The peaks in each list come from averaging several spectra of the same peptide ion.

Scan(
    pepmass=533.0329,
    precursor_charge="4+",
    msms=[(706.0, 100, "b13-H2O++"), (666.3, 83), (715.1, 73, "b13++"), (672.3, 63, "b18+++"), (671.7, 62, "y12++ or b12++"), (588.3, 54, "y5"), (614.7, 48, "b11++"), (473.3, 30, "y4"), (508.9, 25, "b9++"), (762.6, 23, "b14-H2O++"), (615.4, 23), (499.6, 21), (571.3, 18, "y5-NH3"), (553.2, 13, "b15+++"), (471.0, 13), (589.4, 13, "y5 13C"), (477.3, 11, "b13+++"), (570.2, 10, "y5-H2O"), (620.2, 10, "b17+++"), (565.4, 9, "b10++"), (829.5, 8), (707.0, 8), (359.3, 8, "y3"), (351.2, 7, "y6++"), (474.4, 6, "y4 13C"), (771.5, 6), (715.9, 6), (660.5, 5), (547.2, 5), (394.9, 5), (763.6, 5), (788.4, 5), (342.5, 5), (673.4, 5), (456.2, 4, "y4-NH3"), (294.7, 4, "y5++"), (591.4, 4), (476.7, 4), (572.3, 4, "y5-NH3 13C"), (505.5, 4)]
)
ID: LSQNHAHDILVLSIDNSRP
Certainty: 99%
PTMs: none
Elemental formula: C91H149N29O30
Source protein: ATP phosphoribosyltransferase (his1, P40373)
Position in protein: 292-310
Taxon: Schizosaccharomyces pombe

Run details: The biological material was derived from Schizosaccharomyces pombe. MS2 fragmentation method: CID. Low-resolution MS/MS; allow 0.5 m/z on fragment masses.